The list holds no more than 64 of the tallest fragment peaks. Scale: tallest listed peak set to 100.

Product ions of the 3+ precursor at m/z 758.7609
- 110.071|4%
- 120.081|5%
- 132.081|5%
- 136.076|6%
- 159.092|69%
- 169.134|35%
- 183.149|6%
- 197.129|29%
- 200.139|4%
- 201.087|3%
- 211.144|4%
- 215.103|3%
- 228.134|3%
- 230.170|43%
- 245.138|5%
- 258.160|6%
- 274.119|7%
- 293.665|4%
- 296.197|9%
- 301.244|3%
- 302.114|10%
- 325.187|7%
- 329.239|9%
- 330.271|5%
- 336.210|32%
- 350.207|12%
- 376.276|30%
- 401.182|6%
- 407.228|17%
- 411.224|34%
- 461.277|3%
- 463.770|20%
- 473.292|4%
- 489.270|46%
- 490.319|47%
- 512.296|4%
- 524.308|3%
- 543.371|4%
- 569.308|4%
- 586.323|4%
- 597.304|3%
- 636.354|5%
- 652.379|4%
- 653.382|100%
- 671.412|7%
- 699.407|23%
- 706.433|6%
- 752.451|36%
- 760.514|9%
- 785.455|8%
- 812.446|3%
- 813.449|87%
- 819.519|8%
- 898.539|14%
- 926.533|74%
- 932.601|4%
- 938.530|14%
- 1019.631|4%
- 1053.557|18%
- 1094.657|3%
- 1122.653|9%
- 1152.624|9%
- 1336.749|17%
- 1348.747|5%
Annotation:
mz,ion
136.076,immonium Y
159.092,immonium W
169.134,internal PV-CO
183.149,internal PI-CO
197.129,internal PV
200.139,internal IN-CO
211.144,internal PI
215.103,internal VD
228.134,internal IN
230.170,whole tag
274.119,internal DW-CO
296.197,internal PVV
301.244,a1+
302.114,internal DW
325.187,internal PIN
329.239,b1+
376.276,y1+
401.182,internal VDW
411.224,internal PVVD
461.277,a2+
473.292,y2-NH3+
489.270,b2+
490.319,y2+
586.323,b3+
597.304,internal PVVDW
636.354,y3-NH3+
653.382,y3+
671.412,a4+
699.407,b4+
752.451,y4+
785.455,a5+
813.449,b5+
898.539,a6+
926.533,b6+
938.530,y5+
1053.557,y6+
1094.657,a8+
1122.653,b8+
1152.624,y7+
1336.749,b10+
1348.747,y9+
Rank 1: [+229.1629]-VC[+57.0215]PINLPVVDWVYNK[+229.1629]
Reliability: 0.99
Mods: a TMT 6/10/11-plex tag on the N-terminus, carbamidomethylation on C2 and a TMT 6/10/11-plex tag on K15 | Precursor mass error: -1.7 ppm | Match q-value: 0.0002 | Protein match: NAD(P)H-quinone oxidoreductase subunit I (ndhI, Q31NJ5) | Precursor neutral mass: 2273.261 Da

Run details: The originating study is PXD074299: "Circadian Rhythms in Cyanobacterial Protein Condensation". The sample was obtained from Synechococcus elongatus PCC 7942 = FACHB-805. Recorded for this sample: strain: PCC 7942; time: dusk; extract: insoluble pellet fraction. Enzymatic digestion was performed using trypsin. Mass spectrometer: Orbitrap Fusion Lumos. Fragmentation method: HCD.